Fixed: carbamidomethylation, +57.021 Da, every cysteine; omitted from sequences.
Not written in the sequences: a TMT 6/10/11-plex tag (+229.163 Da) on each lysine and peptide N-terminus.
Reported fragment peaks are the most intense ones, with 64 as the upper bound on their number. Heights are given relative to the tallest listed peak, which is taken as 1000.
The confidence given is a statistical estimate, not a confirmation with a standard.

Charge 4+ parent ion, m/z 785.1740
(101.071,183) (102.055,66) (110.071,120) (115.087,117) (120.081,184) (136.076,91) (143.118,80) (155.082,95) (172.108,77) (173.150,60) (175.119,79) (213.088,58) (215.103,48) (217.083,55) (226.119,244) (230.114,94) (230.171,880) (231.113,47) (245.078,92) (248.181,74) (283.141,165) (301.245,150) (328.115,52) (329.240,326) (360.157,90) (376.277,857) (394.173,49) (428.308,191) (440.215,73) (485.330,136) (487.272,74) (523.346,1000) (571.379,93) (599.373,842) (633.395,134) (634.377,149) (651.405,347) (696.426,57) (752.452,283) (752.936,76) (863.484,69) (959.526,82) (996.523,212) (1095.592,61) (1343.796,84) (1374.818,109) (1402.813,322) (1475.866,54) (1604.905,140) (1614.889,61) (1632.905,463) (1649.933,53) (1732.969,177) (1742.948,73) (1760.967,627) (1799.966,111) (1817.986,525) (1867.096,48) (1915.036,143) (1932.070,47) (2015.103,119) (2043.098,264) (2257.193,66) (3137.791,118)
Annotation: y1 (376.277), y2 (523.346), y3 (651.405), y4 (752.452), y6 (996.523), y7 (1095.592), b1 (329.240), b2 (428.308), b3 (485.330), b4 (599.373), b5 (696.426), b9 (1402.813), b11 (1632.905), b12 (1760.967), b13 (1817.986), b14 (1915.036), b15 (2043.098), b17 (2257.193), y3-H2O (633.395), y3-NH3 (634.377), y5-H2O (863.484), b11-H2O (1614.889), b12-H2O (1742.948), b13-H2O (1799.966), a1 (301.245), a4 (571.379), a9 (1374.818), a11 (1604.905), a12 (1732.969), a15 (2015.103), internal GP (155.082), internal VD (215.103), internal DE-CO (217.083), internal PQ (226.119), internal TQ (230.114), internal DE (245.078), internal QGP (283.141), internal PFD (360.157), internal PQVD (440.215), immonium Q (101.071), immonium E (102.055), immonium F (120.081), tag ion (230.171)
Suggested sequence: VVGNPFDSKTEQGPQVDETQFK (prob. 99%)
Mods: only the fixed ones
Explained intensity: 87%
Bonds covered: 17 of 21
From protein: Aldehyde dehydrogenase, mitochondrial (ALDH2, P05091)
Organism: Homo sapiens
Precursor neutral mass: 3136.667 Da
Order taken from the database: F6-K9, T10-E11

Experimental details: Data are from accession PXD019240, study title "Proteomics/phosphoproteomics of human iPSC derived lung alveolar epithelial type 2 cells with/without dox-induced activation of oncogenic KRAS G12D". Derived from Homo sapiens. Proteolysis: trypsin. The mass spectrometer was Q Exactive HF-X. These are deconvoluted peaks, so an ion of higher charge, the precursor included, can appear at its 1+ m/z.